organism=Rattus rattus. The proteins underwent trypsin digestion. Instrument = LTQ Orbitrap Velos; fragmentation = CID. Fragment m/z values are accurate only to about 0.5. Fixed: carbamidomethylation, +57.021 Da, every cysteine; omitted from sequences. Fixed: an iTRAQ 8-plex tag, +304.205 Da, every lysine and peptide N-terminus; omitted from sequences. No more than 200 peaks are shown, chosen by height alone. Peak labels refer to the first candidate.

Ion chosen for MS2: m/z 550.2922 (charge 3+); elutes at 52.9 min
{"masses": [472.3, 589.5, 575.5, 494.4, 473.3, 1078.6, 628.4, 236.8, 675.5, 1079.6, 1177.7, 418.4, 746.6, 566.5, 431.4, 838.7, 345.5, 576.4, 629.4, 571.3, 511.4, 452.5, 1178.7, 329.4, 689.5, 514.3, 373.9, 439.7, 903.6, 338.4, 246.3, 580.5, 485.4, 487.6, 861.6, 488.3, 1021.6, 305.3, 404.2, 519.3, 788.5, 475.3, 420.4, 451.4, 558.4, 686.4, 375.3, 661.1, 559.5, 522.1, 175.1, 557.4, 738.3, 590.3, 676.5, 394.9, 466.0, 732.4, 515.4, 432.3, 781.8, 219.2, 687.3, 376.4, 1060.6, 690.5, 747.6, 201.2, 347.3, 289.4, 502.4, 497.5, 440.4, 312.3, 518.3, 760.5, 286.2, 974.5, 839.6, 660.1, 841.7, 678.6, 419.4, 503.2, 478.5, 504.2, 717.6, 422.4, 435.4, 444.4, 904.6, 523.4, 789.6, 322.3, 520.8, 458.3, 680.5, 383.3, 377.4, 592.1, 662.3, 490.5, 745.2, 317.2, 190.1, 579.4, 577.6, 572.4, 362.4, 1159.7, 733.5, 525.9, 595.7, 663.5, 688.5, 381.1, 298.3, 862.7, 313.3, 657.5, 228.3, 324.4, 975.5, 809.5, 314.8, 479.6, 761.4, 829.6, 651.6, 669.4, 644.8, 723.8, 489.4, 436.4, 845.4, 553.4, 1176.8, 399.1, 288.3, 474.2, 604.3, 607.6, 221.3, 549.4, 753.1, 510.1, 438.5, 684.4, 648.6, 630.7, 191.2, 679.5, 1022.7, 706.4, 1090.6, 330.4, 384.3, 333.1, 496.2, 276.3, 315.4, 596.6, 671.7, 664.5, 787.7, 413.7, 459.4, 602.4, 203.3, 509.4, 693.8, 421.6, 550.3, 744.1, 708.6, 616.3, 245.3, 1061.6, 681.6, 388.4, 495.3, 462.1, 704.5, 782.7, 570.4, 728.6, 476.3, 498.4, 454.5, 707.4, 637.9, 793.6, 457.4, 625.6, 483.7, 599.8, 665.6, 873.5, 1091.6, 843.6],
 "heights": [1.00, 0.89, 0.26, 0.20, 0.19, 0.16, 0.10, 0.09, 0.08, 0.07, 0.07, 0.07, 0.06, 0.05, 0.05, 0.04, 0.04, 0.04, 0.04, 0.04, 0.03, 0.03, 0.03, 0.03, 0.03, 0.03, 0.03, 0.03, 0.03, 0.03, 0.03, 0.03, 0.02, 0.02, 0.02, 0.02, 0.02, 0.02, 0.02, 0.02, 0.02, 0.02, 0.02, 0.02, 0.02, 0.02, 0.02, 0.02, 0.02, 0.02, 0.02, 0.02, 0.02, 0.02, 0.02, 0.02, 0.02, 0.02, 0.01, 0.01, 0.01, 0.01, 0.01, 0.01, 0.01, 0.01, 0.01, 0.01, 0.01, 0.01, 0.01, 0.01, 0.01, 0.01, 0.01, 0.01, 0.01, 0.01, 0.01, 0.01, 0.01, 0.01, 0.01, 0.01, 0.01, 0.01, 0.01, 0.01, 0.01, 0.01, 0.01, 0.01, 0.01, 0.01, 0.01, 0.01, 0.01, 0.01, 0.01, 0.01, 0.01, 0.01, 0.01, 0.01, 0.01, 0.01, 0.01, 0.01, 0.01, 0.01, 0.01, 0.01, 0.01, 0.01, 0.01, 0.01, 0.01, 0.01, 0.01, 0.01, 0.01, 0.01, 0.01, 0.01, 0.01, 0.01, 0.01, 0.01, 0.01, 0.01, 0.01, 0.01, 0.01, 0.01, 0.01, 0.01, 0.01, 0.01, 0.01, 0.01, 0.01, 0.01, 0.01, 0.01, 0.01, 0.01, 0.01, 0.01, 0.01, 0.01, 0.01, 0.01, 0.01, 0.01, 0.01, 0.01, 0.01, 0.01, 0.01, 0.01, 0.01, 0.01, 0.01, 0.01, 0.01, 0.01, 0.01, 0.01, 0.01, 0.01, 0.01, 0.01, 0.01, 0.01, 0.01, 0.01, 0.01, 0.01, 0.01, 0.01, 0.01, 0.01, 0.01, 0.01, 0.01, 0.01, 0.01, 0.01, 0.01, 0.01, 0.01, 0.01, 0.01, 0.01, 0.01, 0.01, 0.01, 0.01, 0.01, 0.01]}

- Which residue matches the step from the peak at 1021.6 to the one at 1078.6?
  The residue matching the gap of 57.0 is glycine (G), residue mass 57.0.

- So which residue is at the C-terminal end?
  R, arginine.

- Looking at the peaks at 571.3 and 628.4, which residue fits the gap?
  A gap of 57.1 fits glycine (G), residue mass 57.0.

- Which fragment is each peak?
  {"246.3": "y2", "472.3": "y4", "236.8": "y4²⁺", "571.3": "y5", "628.4": "y6", "903.6": "y8", "452.5": "y8²⁺", "418.4": "b1", "675.5": "b4", "746.6": "b5", "861.6": "b6", "431.4": "b6²⁺", "1021.6": "b7", "511.4": "b7²⁺", "1078.6": "b8", "1177.7": "b9", "589.5": "b9²⁺", "580.5": "b9-H2O²⁺", "419.4": "b1+i", "473.3": "y4+i", "572.4": "y5+i", "629.4": "y6+i", "676.5": "b4+i", "747.6": "b5+i", "862.7": "b6+i", "904.6": "y8+i", "1022.7": "b7+i", "1079.6": "b8+i", "1178.7": "b9+i"}

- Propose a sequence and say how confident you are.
  LGTVADCGVPEAR
Posterior probability: 99%

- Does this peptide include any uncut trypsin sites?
  The peptide contains none.